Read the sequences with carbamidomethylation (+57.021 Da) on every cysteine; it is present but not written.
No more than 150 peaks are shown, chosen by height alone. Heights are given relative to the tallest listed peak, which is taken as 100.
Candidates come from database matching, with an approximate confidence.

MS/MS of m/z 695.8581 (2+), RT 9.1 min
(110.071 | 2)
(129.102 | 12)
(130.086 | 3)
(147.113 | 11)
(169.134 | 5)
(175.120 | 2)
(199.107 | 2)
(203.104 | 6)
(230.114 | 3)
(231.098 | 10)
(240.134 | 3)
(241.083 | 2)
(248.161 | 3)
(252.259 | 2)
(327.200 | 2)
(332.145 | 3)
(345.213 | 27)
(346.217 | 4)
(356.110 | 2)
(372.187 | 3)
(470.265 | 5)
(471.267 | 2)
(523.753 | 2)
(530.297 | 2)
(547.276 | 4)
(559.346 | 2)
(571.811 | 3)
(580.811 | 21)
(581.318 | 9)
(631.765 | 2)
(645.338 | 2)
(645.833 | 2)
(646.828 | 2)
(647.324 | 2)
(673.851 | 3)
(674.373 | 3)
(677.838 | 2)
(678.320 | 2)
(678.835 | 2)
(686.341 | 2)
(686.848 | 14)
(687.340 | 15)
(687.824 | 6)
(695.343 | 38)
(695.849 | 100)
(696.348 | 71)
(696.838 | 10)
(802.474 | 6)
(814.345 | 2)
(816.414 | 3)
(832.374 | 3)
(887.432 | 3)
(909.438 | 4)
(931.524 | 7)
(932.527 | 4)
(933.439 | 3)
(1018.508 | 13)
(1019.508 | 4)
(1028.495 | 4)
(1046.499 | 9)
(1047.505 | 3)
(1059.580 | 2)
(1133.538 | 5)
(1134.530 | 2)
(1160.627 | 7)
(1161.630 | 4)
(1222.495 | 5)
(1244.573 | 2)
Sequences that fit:
* TETQEKN[Deamidated]TLPTK (almost certain, 99%)
Modified residues: deamidation on N7; Formula: C58H99N15O24; Calculated monoisotopic mass: 1389.6987 Da; Explained intensity: 41%; Backbone bonds with an ion: 10 of 11; From protein: Thymosin beta-10 (Tmsb10, Q6ZWY8); Position in protein: 21-32; Taxon: Mus musculus; Residues the ladder does not order: T8-L9
Assigned peaks: 129.102 y1-H2O, 130.086 y1-NH3, 147.113 y1, 199.107 int(PT), 203.104 a2, 230.114 int(TQ), 231.098 b2, 248.161 y2, 327.200 y3-H2O, 332.145 b3, 345.213 y3, 346.217 y3 isotope, 523.753 b9++, 530.297 y9++, 559.346 y5, 571.811 y10-H2O++, 580.811 y10++, 645.338 y11++, 674.373 y6, 686.848 parent-H2O++, 687.340 parent-NH3++, 802.474 y7, 814.345 b7-H2O, 832.374 b7, 931.524 y8, 932.527 y8 isotope, 1018.508 a9, 1019.508 a9 isotope, 1028.495 b9-H2O, 1046.499 b9, 1047.505 b9 isotope, 1059.580 y9, 1160.627 y10, 1161.630 y10 isotope

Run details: The sample under study is from Mus musculus. Sample conditions: material: primary myoblasts; genotype: floxed control (Tnf flox); time: 2 days differentiation; extract: cytoplasmic protein fraction. Enzymatic digestion was performed using trypsin. Recorded with HCD fragmentation (instrument: Orbitrap Exploris 480).